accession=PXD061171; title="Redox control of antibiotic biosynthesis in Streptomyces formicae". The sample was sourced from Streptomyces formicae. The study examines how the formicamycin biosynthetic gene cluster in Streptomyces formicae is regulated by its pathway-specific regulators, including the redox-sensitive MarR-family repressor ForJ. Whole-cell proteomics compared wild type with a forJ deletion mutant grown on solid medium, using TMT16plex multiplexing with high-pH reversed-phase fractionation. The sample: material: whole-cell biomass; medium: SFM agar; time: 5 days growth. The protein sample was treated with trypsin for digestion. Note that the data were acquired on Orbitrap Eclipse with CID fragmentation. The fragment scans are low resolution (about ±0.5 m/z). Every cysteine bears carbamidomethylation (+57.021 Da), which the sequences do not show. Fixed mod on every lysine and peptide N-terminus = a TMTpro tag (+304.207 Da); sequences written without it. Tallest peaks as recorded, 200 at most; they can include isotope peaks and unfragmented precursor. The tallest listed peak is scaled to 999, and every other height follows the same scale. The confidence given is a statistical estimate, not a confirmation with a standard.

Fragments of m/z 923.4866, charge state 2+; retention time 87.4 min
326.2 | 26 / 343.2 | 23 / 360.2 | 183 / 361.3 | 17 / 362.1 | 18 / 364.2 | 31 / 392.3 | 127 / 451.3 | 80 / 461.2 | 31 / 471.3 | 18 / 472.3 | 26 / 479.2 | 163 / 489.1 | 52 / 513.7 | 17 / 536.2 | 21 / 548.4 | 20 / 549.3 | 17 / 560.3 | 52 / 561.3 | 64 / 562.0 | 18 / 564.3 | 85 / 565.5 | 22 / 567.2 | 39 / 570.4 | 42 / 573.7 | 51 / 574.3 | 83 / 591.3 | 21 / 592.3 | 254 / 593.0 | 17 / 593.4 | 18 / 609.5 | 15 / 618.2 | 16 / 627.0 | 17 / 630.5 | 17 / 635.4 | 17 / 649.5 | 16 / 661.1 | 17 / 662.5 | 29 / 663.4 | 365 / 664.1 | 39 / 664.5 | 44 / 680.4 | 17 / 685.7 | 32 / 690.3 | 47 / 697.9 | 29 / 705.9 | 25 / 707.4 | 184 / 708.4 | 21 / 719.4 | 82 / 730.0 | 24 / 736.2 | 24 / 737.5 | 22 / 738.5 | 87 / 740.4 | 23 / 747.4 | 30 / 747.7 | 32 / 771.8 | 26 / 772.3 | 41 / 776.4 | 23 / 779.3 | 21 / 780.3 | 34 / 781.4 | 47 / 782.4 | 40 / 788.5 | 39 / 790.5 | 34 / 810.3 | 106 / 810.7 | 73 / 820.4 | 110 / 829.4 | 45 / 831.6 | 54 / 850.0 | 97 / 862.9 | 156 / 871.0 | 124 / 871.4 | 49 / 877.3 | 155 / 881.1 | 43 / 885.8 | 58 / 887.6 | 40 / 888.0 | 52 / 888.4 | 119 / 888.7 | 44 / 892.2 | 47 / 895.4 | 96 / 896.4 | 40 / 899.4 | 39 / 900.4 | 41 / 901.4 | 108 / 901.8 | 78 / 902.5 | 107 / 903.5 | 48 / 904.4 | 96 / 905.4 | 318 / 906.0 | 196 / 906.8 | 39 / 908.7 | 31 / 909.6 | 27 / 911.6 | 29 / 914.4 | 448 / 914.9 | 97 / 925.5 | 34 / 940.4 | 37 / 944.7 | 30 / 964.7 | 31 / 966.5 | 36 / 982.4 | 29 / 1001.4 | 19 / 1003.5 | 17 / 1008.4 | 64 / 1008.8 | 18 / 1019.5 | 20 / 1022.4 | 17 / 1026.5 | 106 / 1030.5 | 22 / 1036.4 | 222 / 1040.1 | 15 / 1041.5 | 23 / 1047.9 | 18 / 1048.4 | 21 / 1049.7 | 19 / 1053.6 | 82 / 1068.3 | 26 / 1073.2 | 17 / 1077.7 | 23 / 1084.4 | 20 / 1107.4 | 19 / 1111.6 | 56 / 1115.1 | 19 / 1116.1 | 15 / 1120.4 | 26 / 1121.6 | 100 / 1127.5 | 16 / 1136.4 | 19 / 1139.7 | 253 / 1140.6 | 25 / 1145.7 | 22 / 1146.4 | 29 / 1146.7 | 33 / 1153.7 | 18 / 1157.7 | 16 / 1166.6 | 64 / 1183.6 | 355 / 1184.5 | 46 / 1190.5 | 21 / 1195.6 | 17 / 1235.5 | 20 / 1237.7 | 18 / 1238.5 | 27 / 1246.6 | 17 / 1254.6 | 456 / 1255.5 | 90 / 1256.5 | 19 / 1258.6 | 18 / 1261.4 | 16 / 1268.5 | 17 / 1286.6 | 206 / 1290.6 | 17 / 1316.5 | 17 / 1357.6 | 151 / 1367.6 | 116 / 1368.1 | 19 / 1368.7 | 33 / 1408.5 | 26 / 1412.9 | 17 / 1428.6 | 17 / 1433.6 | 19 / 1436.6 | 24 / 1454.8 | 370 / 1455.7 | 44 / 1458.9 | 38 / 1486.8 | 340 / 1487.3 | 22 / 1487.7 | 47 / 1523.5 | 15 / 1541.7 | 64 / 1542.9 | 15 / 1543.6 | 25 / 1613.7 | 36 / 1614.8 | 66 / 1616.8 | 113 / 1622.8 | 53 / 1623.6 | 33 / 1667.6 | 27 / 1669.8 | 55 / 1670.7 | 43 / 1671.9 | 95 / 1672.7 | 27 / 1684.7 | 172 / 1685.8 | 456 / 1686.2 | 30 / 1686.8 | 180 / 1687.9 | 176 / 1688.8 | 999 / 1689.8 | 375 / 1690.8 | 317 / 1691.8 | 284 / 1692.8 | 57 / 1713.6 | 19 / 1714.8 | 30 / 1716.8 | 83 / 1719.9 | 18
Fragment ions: 360.2 -> y3+ +GQR; 560.3 -> y5+ +AE; 707.4 -> y6+ +F; 820.4 -> y7+ +I; 1036.4 -> y9+ +DT; 1183.6 -> y10+ +F; 1254.6 -> y11+ +A; 1367.6 -> y12+ +L; 1454.8 -> y13+ +S; 392.3 -> b1+ +S; 479.2 -> b2+ +S; 592.3 -> b3+ +L; 663.4 -> b4+ +A; 925.5 -> b6+ +FD; 1026.5 -> b7+ +T; 1139.7 -> b8+ +I; 1286.6 -> b9+ +F; 1357.6 -> b10+ +A; 1486.8 -> b11+ +E; 1671.9 -> b13+ +GQ; 343.2 -> y3-NH3+; 690.3 -> y6-NH3+; 904.4 -> y8-NH3+; 1019.5 -> y9-NH3+; 1166.6 -> y10-NH3+; 574.3 -> b3-H2O+; 1008.4 -> b7-H2O+; 1121.6 -> b8-H2O+; 364.2 -> a1+; 451.3 -> a2+; 564.3 -> a3+; 1111.6 -> a8+; 914.4 -> precursor-H2O++; 361.3 -> y3+ isotope; 708.4 -> y6+ isotope; 1140.6 -> b8+ isotope; 1184.5 -> y10+ isotope; 1255.5 -> y11+ isotope; 1455.7 -> y13+ isotope; 1672.7 -> b13+ isotope
Peptide candidates: {"SSLAFDTIFAEGQR": 0.99}
Modified residues: only the fixed ones; Precursor mass error: -0.4 ppm; Bond coverage: 12 of 13; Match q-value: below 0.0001; Neutral mass: 1844.959 Da; Residues whose order the peaks leave open: G12-Q13